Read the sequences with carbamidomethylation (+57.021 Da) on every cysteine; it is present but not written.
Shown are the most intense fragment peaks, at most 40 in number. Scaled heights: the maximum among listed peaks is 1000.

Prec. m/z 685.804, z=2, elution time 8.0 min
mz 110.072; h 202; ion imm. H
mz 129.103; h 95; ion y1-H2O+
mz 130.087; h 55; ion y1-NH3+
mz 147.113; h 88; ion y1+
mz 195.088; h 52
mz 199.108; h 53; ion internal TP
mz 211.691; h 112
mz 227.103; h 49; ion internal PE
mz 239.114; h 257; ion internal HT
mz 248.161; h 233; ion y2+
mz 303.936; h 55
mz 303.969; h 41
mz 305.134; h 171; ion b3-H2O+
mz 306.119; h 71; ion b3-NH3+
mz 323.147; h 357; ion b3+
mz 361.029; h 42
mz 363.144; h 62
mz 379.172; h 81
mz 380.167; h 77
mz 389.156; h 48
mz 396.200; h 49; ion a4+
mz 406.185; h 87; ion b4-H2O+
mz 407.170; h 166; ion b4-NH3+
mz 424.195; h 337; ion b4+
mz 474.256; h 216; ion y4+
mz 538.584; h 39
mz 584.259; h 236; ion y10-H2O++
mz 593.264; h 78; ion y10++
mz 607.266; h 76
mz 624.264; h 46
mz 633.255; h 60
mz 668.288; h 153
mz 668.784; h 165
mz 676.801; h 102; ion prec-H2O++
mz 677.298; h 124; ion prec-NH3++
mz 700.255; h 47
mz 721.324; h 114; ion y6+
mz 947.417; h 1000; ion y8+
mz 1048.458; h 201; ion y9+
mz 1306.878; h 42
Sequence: ANHTPESCPETK
Probability correct: 99%
Mods: only the fixed ones
Chemical formula: C55H87N17O22S
Theoretical neutral mass: 1369.5932 Da
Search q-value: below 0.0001
Taxon: Mus musculus
Measured neutral mass: 1369.593 Da
Order not shown by the fragments: A1-N2, P5-E6, S7-C8, P9-E10

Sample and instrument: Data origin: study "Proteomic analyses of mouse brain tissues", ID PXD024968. The sample was sourced from Mus musculus. Digestion of the proteins employed trypsin. These are HCD spectra acquired on Q Exactive HF.